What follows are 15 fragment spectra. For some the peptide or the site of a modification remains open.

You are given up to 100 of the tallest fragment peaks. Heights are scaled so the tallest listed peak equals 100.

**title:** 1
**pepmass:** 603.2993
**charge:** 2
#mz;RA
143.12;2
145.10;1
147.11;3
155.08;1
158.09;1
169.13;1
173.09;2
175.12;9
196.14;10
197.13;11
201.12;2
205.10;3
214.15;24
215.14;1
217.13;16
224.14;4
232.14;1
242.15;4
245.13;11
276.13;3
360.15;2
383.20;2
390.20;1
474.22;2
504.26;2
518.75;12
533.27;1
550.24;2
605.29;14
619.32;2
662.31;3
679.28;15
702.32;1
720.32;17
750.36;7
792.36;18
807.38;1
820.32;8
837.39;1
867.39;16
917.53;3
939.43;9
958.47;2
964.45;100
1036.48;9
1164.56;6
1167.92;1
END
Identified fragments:
* 964.45 = y8
* 214.15 = a2
* 720.32 = y6
* 217.13 = int. PF-CO
* 867.39 = y7
* 605.29 = y5
* 245.13 = int. PF
* 175.12 = y1
* 242.15 = b2
* 224.14 = b2-H2O
* 504.26 = y4
* 360.15 = int. PFD
* 702.32 = y6-H2O
* 158.09 = y1-NH3
Rank 1: QIPFDTTNNR, probability 0.99
Taxon: Homo sapiens

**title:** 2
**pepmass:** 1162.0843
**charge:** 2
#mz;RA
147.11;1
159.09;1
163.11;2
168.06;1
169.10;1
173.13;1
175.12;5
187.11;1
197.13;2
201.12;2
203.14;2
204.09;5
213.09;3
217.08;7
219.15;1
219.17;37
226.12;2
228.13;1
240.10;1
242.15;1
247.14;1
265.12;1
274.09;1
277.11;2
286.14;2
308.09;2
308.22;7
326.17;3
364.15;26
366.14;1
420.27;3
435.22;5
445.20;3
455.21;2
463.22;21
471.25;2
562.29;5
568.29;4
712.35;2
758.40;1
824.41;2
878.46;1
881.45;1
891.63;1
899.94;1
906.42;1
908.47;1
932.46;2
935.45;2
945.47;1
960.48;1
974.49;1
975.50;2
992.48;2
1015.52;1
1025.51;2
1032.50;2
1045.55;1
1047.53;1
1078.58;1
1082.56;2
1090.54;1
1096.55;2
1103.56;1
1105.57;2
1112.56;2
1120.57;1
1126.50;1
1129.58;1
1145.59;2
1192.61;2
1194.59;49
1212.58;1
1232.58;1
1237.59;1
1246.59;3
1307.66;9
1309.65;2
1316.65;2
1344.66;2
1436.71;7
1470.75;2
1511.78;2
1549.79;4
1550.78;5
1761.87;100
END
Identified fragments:
* 1761.87 = y15
* 1194.59 = y10
* 364.15 = b3
* 463.22 = b4
* 1307.66 = y11
* 1436.71 = y12
* 217.08 = b2
* 1550.78 = y13 isotope
* 435.22 = a4
* 175.12 = y1
* 562.29 = b5
* 568.29 = int. PDLEL
* 1549.79 = y13
* 326.17 = int. PDL
* 213.09 = int. PD
* 445.20 = b4-H2O
* 992.48 = y8-H2O
* 455.21 = int. PDLE
* 197.13 = int. VP
* 824.41 = y14-NH3++
* 247.14 = int. FV
* 881.45 = y15++
* 1129.58 = b10
* 159.09 = immonium W
Rank 1: SEFVVPDLELPSWLTTGNYR, probability 0.90
Taxon: Homo sapiens

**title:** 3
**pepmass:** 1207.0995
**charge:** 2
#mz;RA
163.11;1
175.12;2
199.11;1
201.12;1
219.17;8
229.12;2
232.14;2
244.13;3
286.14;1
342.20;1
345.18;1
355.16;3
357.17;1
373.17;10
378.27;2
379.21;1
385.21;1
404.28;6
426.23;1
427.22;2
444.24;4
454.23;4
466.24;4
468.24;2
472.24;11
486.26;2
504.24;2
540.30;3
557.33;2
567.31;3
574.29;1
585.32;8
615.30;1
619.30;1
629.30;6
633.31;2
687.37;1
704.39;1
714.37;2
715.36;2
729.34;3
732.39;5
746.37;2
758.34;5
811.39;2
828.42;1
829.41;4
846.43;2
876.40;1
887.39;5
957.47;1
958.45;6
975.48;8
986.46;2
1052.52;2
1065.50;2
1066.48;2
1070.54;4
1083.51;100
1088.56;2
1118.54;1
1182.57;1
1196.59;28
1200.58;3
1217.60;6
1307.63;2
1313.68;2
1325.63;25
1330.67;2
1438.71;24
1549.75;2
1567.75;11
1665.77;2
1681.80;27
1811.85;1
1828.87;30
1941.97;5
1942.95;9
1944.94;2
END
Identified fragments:
* 1083.51 = y9
* 1828.87 = y15
* 1196.59 = y10
* 1681.80 = y14
* 1325.63 = y11
* 1438.71 = y12
* 1567.75 = y13
* 472.24 = b5
* 373.17 = b4
* 975.48 = b9
* 585.32 = b6
* 1217.60 = b11
* 629.30 = y5
* 958.45 = b9-NH3
* 732.39 = b7
* 758.34 = y6
* 887.39 = y7
* 444.24 = a5
* 466.24 = y4
* 829.41 = b8-NH3
* 454.23 = b5-H2O
* 355.16 = b4-H2O
* 1200.58 = b11-NH3
* 567.31 = b6-H2O
* 244.13 = b3
* 986.46 = y8
* 1549.75 = y13-H2O
* 1066.48 = y9-NH3
* 557.33 = a6
* 504.24 = int. LFNE
* 229.12 = int. VE
* 846.43 = b8
* 714.37 = b7-H2O
* 1088.56 = b10
* 1330.67 = b12
* 175.12 = y1
* 232.14 = y2
* 1065.50 = y9-H2O
* 828.42 = b8-H2O
* 342.20 = int. EVL
* 379.21 = y3
* 957.47 = b9-H2O
* 345.18 = a4
* 385.21 = int. GVEV
* 1811.85 = y15-NH3
* 704.39 = a7
* 357.17 = int. NEL
* 201.12 = int. VE-CO
* 286.14 = int. GVE
Rank 1: SGVEVLFNELEIPVEEYSFGR, probability 0.99
Taxon: Homo sapiens

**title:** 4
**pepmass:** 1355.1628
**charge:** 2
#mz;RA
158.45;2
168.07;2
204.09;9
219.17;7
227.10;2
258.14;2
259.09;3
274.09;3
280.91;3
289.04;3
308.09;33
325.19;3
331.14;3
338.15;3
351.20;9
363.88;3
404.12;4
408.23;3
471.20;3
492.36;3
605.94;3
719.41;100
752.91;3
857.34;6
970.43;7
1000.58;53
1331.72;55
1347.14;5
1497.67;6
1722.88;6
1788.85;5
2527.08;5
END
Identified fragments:
* 719.41 = y7
* 1331.72 = y13
* 1000.58 = y10
* 351.20 = y3
* 970.43 = b9-H2O
* 857.34 = b8-H2O
* 404.12 = b3
Rank 1: NEC[Carbamidomethyl]LEAGTLFQDPSFPAIPSALGFK, probability 0.60 / none of these, probability 0.40

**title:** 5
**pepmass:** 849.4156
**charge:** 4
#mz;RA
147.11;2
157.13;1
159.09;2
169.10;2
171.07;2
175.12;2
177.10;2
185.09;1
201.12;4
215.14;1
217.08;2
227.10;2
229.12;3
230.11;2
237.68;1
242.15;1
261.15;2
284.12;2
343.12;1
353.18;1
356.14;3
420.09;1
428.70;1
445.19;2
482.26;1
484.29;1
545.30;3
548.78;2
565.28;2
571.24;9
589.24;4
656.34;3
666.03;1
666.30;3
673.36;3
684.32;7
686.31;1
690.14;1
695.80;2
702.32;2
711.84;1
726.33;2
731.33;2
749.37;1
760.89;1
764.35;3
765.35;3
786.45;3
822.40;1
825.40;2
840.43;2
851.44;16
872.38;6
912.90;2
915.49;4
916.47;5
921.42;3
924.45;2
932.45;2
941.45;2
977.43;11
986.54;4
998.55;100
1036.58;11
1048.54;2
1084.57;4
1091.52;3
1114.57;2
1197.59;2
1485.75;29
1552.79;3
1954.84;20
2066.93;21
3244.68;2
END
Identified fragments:
* 2066.93 = b17
* 977.43 = b16++
* 986.54 = y9
* 915.49 = y8
* 673.36 = y6
* 545.30 = y5
* 656.34 = y6-NH3
* 786.45 = y7
* 1114.57 = y10
* 548.78 = y10-H2O++
* 912.90 = b15++
* 147.11 = y1
* 932.45 = b8
* 731.33 = b12++
* 261.15 = y2
Rank 1: LKNSC[Carbamidomethyl]ISEEERDAYEELLTQAEIQGNINK, probability 0.90
Taxon: Homo sapiens

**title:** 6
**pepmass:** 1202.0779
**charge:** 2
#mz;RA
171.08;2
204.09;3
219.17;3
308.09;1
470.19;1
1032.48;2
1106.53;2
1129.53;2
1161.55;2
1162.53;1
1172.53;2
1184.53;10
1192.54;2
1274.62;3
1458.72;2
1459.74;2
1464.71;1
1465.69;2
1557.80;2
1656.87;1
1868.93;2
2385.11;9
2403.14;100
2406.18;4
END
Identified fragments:
* 2403.14 = p
* 1274.62 = y11
* 1129.53 = b12
* 1868.93 = y17-H2O
* 1458.72 = b15
* 1557.80 = y14
* 1161.55 = y10
* 1032.48 = y9
* 1656.87 = y15
Rank 1: GSGEEGTEVVALLESERPEEGTK, probability 0.90
Taxon: Homo sapiens

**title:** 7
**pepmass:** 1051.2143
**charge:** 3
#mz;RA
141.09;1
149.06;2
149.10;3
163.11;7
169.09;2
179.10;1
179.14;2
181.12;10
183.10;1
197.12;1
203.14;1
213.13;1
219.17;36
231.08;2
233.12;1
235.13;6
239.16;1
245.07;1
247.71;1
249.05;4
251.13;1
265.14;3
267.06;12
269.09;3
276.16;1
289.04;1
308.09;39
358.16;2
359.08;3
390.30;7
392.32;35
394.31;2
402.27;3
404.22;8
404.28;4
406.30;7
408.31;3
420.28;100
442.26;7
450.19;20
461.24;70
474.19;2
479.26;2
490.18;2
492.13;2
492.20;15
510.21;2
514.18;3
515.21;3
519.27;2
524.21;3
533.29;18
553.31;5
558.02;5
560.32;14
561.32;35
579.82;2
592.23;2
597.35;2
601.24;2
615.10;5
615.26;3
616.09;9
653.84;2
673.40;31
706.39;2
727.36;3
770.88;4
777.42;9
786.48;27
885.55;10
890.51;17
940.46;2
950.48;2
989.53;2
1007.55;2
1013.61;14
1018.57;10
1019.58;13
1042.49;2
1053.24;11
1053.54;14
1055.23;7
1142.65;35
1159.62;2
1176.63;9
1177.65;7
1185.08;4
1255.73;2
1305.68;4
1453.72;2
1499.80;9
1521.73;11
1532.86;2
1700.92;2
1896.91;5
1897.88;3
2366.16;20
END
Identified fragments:
* 461.24 = y5
* 1142.65 = y11
* 673.40 = y7
* 786.48 = y8
* 2366.16 = b22
* 890.51 = b9
* 560.32 = y6
* 1013.61 = y10
* 1521.73 = b15-H2O
* 1018.57 = b10
* 885.55 = y9
* 1499.80 = y14
* 1176.63 = b12
* 777.42 = b8
* 404.22 = y4
* 1896.91 = b18
* 1305.68 = b13
* 1255.73 = y12
* 706.39 = b7
* 358.16 = int. LDE
* 479.26 = int. PGPVQ
* 276.16 = y2
Rank 1: VPGPVQQALQSAEM[Oxidation]SLDEIEQVILVGGATR, probability 0.99
Taxon: Homo sapiens

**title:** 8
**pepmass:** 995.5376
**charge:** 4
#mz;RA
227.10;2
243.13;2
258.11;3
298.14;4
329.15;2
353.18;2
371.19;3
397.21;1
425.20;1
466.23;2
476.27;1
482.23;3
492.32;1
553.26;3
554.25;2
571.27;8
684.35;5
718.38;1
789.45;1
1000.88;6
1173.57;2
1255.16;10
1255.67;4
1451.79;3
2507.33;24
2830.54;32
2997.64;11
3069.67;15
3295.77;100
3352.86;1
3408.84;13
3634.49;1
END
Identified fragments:
* 3295.77 = y31
* 2830.54 = y26
* 2507.33 = y23
* 3069.67 = y29
* 3408.84 = y32
* 571.27 = b5
* 684.35 = b6
* 298.14 = int. PEA
* 553.26 = b5-H2O
* 258.11 = int. QE
* 371.19 = b3
* 482.23 = b4-H2O
* 353.18 = b3-H2O
* 466.23 = int. PEAPA
* 227.10 = int. PE
* 329.15 = int. QEA
* 554.25 = b5-NH3
* 243.13 = b2
* 492.32 = int. PAPLL
* 476.27 = y4
Rank 1: ELQEALPEAPAPLLPHITATSLLGTREPDTEVITVEK, probability 0.60 / none of these, probability 0.40

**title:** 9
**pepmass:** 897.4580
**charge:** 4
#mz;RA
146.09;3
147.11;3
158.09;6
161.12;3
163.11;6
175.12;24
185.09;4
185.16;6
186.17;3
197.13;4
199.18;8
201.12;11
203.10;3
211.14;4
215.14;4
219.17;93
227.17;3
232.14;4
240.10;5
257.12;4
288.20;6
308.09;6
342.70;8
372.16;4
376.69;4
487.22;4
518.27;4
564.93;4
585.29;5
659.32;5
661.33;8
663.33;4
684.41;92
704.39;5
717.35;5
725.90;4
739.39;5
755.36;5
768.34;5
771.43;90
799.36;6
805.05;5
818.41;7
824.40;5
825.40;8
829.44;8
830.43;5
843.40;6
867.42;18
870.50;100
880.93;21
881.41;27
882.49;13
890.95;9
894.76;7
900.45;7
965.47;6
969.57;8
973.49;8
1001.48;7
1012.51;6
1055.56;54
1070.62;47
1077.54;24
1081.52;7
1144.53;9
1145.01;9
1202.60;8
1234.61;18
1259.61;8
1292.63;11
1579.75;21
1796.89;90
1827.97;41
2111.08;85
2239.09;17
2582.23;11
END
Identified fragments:
* 870.50 = y8
* 684.41 = y6
* 771.43 = y7
* 1070.62 = y10
* 175.12 = y1
* 1144.53 = b20-NH3++
* 969.57 = y9
* 342.70 = y6++
* 158.09 = y1-NH3
* 240.10 = b2-NH3
* 257.12 = b2
Rank 1: QQTPDKPSPNM[Oxidation]FYIDPEKGDIVTVVSPALLDR, probability 0.60 / none of these, probability 0.40

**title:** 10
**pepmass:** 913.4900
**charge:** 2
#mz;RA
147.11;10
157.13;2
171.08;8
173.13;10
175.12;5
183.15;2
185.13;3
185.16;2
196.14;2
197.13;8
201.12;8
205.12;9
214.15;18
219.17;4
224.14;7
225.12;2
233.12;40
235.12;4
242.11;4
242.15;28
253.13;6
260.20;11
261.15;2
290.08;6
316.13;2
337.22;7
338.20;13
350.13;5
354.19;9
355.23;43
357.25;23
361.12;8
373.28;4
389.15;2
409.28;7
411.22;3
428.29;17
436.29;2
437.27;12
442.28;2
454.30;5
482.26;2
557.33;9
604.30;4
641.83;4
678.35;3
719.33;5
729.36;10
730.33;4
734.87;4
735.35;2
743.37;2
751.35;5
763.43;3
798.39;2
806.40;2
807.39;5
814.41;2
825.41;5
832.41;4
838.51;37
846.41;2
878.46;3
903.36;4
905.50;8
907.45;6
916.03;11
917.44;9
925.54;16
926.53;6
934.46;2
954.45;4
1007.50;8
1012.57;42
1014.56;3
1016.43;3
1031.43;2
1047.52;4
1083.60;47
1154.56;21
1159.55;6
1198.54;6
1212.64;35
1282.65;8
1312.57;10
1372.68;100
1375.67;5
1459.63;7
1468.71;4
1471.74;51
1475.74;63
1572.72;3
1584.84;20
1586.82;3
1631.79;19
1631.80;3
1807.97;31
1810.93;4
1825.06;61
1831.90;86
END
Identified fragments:
* 1372.68 = y13
* 1471.74 = y14
* 1083.60 = y11
* 355.23 = b3
* 1012.57 = y10
* 838.51 = y8
* 1212.64 = y12
* 242.15 = b2
* 357.25 = y3
* 1584.84 = y15
* 214.15 = a2
* 428.29 = y4
* 925.54 = y9
* 338.20 = b3-NH3
* 437.27 = b4-NH3
* 260.20 = y2
* 147.11 = y1
* 557.33 = y5
* 361.12 = int. C[Carbamidomethyl]EA
* 224.14 = b2-H2O
* 337.22 = b3-H2O
* 290.08 = int. C[Carbamidomethyl]E
* 454.30 = b4
* 411.22 = int. PALE
* 185.13 = int. AL
* 743.37 = b6
* 482.26 = int. PALEA
* 225.12 = b2-NH3
* 436.29 = b4-H2O
* 157.13 = int. AL-CO
* 389.15 = int. VC[Carbamidomethyl]E
* 814.41 = b7
Rank 1: QLLVC[Carbamidomethyl]EASSPALEAPIK, probability 0.99
Taxon: Homo sapiens

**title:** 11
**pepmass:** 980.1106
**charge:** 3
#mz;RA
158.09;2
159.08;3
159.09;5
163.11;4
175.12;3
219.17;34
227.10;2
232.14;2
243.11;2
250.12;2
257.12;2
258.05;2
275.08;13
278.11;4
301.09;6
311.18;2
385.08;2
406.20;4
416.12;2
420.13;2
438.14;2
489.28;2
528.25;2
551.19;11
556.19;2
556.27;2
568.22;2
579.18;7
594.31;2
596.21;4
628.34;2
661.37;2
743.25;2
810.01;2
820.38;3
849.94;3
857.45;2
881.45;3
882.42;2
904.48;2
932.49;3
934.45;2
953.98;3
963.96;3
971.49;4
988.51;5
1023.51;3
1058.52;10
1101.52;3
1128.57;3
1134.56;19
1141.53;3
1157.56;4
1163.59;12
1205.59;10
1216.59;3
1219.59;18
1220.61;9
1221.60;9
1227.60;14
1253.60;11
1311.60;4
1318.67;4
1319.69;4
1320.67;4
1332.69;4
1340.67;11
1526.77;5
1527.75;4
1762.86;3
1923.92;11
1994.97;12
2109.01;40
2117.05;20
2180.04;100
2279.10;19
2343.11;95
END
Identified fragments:
* 2180.04 = y18
* 2343.11 = y19
* 2109.01 = y17
* 2279.10 = y19-CH4SO
* 1227.60 = y10
* 275.08 = int. C[Carbamidomethyl]N
* 1994.97 = y16
* 1923.92 = y15
* 1340.67 = y11
* 1253.60 = y20++
* 1221.60 = y20-CH4SO++
* 579.18 = b5-NH3
* 301.09 = b3-H2O
* 1526.77 = y12
* 159.09 = immonium W
* 596.21 = b5
* 278.11 = int. NY
* 1141.53 = b19++
* 159.08 = b2
* 568.22 = a5
* 416.12 = b4-NH3
* 438.14 = int. C[Carbamidomethyl]NY
* 250.12 = int. NY-CO
Rank 1: GTC[Carbamidomethyl]NYYANAYSFWLATIERSEM[Oxidation]FK, probability 0.90
Taxon: Homo sapiens

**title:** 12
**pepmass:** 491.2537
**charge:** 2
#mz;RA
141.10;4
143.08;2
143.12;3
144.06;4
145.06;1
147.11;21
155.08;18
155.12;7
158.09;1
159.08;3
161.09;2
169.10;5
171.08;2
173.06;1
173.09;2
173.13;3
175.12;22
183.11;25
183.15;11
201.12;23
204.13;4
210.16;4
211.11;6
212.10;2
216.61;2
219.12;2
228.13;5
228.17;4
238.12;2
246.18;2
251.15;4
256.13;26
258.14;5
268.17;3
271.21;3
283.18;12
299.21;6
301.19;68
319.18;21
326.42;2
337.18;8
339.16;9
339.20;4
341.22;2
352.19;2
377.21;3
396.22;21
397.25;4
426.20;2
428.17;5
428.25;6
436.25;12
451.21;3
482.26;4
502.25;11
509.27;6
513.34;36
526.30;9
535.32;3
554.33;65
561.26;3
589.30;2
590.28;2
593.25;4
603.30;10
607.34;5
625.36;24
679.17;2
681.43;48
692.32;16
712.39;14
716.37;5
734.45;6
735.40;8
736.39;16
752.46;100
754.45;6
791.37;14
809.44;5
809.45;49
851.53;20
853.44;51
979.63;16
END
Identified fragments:
* 301.19 = y3
* 554.33 = y6
* 809.45 = y9
* 256.13 = int. PGT
* 396.22 = y9-H2O++
* 319.18 = y7-H2O++
* 147.11 = y1
* 712.39 = y8
* 509.27 = int. PGTPGV
* 428.17 = b5
* 204.13 = y2
* 238.12 = int. PGT-H2O
* 173.06 = b2
* 145.06 = a2
Rank 1: GDPGTPGVPGK, probability 0.99
Taxon: Homo sapiens

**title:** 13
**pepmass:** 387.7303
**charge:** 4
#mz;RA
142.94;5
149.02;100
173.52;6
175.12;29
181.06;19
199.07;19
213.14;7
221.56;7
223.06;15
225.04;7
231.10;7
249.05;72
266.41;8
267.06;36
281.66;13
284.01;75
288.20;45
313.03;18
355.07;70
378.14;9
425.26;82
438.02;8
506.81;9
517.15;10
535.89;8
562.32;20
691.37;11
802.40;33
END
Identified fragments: nothing assigned
Rank 1: no reliable match

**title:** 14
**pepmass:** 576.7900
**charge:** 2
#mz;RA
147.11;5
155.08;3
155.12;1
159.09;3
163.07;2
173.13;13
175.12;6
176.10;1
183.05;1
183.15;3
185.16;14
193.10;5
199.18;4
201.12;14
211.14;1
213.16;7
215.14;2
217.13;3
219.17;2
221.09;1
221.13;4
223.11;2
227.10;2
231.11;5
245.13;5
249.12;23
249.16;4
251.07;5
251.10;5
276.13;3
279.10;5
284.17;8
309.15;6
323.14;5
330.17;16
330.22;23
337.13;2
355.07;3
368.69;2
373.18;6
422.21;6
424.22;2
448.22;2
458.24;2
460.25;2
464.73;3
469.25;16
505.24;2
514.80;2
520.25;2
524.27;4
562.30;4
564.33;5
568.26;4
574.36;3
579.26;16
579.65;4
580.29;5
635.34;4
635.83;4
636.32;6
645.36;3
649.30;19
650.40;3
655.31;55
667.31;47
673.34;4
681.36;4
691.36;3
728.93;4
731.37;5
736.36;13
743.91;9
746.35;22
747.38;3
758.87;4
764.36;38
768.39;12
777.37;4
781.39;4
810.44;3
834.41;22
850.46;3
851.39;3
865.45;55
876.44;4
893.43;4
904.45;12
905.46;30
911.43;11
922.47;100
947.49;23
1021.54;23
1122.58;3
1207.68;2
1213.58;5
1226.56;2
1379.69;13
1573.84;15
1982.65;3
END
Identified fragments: nothing assigned
Rank 1: no peptide assigned

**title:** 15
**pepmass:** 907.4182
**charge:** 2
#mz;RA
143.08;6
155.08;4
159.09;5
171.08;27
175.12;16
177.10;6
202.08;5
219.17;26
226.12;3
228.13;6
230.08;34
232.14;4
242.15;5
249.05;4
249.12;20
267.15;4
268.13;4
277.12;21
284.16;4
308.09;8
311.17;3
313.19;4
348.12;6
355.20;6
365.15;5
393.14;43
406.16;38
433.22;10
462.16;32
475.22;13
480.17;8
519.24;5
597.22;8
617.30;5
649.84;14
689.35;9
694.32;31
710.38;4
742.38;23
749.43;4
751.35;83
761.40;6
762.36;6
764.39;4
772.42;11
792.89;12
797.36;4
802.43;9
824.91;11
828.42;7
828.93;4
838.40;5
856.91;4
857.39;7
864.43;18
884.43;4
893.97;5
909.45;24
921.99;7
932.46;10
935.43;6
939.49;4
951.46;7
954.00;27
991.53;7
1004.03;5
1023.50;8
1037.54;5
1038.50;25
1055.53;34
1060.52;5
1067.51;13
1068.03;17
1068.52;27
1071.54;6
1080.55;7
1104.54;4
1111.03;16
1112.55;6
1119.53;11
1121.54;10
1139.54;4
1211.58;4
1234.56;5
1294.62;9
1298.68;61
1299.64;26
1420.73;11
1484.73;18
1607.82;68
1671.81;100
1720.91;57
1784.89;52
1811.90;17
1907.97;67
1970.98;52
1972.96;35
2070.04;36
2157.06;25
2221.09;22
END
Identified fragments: nothing assigned
Rank 1: no peptide assigned

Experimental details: The sample was prepared from Homo sapiens. Cleavage enzyme: trypsin. The instrument was Q Exactive.